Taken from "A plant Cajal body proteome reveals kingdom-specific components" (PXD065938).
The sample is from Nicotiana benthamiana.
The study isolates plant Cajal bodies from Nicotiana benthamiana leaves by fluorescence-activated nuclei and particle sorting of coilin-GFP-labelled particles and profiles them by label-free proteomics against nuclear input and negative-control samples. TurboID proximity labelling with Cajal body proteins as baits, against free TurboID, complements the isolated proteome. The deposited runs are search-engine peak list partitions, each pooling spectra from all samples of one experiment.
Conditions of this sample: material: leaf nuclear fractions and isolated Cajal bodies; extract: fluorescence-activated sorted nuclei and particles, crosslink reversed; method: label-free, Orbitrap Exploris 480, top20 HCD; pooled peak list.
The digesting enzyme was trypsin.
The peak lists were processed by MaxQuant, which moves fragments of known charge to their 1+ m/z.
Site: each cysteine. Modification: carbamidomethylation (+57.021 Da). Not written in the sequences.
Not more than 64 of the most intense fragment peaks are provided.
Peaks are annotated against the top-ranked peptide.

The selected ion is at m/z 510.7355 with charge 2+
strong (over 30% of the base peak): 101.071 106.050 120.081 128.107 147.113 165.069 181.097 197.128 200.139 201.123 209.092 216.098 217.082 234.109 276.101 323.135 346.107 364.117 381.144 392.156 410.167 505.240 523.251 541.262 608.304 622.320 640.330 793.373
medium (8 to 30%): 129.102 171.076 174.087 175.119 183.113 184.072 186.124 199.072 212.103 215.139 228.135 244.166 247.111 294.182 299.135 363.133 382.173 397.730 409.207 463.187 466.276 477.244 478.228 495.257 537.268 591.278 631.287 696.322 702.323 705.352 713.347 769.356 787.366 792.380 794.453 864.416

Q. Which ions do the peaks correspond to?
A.
* 101.071 = immonium Q
* 106.050 = y1
* 209.092 = b2-H2O
* 216.098 = y2-H2O
* 217.082 = y2-NH3
* 234.109 = y2
* 299.135 = internal-PNS
* 323.135 = b3-H2O
* 363.133 = y3-H2O
* 364.117 = y3-NH3
* 381.144 = y3
* 410.167 = b4-H2O
* 463.187 = y4-NH3
* 523.251 = b5-H2O
* 541.262 = b5
* 622.320 = b6-H2O
* 640.330 = b6
* 769.356 = b7-H2O
* 787.366 = b7

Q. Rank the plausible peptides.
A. EPNSLVM(ox)QS
Certainty: 0.99
Other contenders: none

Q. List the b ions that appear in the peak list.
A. b5, b6 and b7.

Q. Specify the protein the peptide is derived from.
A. SUN domain-containing protein 3-like (LOC104247462, A0A1U7YF70, Nicotiana sylvestris), residues 451 to 459 (not unique: other genes encoding it, 2).

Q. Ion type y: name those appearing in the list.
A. y1, y2 and y3.

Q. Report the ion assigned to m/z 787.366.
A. The ion b7 gives the peak at m/z 787.366; it corresponds to the first 7 residues (EPNSLVM), charge 1+.